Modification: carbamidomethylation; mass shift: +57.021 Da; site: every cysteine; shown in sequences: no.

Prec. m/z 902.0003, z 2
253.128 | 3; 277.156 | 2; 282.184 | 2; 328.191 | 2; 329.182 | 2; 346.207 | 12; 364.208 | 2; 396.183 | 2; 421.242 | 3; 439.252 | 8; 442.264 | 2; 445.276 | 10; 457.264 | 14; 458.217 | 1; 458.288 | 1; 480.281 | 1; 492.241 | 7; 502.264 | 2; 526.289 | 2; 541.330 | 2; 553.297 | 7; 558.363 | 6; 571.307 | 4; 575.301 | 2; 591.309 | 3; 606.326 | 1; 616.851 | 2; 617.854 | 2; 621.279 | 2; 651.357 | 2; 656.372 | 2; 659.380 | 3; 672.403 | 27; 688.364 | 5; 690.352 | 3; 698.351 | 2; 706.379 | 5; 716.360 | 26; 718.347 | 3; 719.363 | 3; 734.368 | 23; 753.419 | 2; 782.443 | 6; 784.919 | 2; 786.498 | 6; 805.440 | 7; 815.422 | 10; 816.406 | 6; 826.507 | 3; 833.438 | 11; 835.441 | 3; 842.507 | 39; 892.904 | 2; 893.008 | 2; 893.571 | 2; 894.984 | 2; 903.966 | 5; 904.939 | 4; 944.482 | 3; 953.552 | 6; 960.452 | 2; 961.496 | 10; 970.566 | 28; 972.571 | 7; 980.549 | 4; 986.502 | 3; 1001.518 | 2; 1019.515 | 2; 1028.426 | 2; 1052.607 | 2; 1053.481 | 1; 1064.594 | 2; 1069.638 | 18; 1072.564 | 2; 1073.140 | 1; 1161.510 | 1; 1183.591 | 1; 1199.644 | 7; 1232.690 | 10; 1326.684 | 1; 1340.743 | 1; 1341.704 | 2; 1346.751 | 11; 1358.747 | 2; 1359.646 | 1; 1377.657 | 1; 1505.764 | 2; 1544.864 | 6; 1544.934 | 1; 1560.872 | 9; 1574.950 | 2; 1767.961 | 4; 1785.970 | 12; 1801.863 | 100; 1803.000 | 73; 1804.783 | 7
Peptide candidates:
1. EIK(+86.04)NYVQGINLVQAK - 0.90
Monoisotopic mass: 1801.9938 Da; Mass error: -4.3 ppm; Intensity explained: 59%; Protein: Large ribosomal subunit protein bL12m (Mrpl12, Q9DB15)
Assigned peaks: y(3) 346.207, y(4) 445.276, y(5) 558.363, y(6) 672.403, y(8) 842.507, y(9) 970.566, y(10) 1069.638, y(11) 1232.690, y(11)^2+ 616.851, y(12) 1346.751, y(13) 1560.872, b(3) 457.264, b(4) 571.307, b(5) 734.368, b(6) 833.438, b(7) 961.496, y(3)-NH3 329.182, y(5)-NH3 541.330, y(10)-NH3 1052.607, b(3)-H2O 439.252, b(4)-H2O 553.297, b(5)-H2O 716.360, b(6)-H2O 815.422, b(6)-NH3 816.406, b(11)-NH3 1341.704, b(13)-NH3^2+ 784.919, a(5) 706.379, a(6) 805.440, p 1803.000, internal-IK(+86.04)N 442.264, internal-K(+86.04)NY 492.241, internal-K(+86.04)NYV 591.309

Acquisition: Sample source (organism): Mus musculus. Experimental condition: material: kidney. Cleaved with trypsin. Analysis was carried out on timsTOF Pro. Peaks come from MaxQuant's processed lists, in which most multiply charged fragments are given as 1+.